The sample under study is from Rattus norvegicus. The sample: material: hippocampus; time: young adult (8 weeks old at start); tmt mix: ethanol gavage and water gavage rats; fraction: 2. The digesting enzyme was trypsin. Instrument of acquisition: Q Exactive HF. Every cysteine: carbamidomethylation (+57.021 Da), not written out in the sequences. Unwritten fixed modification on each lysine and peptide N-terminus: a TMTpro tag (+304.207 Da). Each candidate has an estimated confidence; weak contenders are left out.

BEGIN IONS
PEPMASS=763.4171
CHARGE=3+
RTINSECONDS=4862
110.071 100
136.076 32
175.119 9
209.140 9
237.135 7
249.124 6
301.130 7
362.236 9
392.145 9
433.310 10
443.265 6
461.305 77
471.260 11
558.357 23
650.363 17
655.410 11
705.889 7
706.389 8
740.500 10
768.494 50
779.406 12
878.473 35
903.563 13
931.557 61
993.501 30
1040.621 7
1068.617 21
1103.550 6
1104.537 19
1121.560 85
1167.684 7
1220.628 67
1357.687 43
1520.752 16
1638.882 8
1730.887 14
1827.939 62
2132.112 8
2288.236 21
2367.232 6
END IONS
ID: GVPPLYHVQDVEAQIYR - near certain
Backbone bonds with an ion: 13 of 16; Protein: Metaxin (Mtx3, A0ABK0LPS2); Protein's organism: Rattus norvegicus; Observed mass: 2287.229 Da; Stretches of unproven order: A13-Y16
Matched peaks: 175.119 y(1) | 650.363 y(5) | 779.406 y(6) | 878.473 y(7) | 993.501 y(8) | 1121.560 y(9) | 1220.628 y(10) | 1357.687 y(11) | 1520.752 y(12) | 1730.887 y(14) | 1827.939 y(15) | 362.236 b(1) | 461.305 b(2) | 558.357 b(3) | 655.410 b(4) | 768.494 b(5) | 931.557 b(6) | 1068.617 b(7) | 1167.684 b(8) | 705.889 b(10)²⁺ | 1638.882 b(12) | 1103.550 y(9)-H2O | 1104.537 y(9)-NH3 | 433.310 a(2) | 740.500 a(5) | 903.563 a(6) | 1040.621 a(7) | 2288.236 parent | 209.140 int HV-CO | 237.135 int HV | 301.130 int YH | 471.260 int PPLY | 110.071 imm(H) | 136.076 imm(Y) | 706.389 b(10)²⁺ isotope